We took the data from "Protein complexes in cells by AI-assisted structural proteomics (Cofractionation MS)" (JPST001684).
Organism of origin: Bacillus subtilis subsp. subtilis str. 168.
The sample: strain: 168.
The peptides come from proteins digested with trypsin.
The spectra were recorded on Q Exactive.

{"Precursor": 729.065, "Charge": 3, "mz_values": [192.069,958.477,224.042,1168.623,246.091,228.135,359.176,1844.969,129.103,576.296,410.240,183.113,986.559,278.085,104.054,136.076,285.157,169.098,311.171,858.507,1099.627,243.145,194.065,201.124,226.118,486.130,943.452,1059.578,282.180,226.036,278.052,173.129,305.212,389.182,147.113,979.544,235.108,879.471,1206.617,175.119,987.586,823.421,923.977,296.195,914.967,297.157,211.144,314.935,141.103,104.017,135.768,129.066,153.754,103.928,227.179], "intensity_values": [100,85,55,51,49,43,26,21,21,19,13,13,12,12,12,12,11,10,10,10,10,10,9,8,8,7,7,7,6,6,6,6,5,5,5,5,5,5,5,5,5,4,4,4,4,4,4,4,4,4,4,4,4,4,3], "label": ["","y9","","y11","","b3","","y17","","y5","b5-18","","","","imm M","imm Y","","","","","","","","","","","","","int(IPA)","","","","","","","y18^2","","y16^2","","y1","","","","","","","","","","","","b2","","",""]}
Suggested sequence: GAVLSIAYNKPIPAVDGNVMR
Conf.: 90%
Modified residues: none
Elemental formula: C97H161N27O28S
Theoretical neutral mass: 2184.1725 Da
Share of listed intensity explained: 36%
Cleavages seen: 8 of 20
Protein match: Adenine DNA glycosylase (mutY, O31584)
Position in protein: 132-152
Protein's organism: Bacillus subtilis
Neutral mass: 2184.173 Da
Stretches of unproven order: G1-A2, I6-K10, P11-I12, P13-D16, G17-M20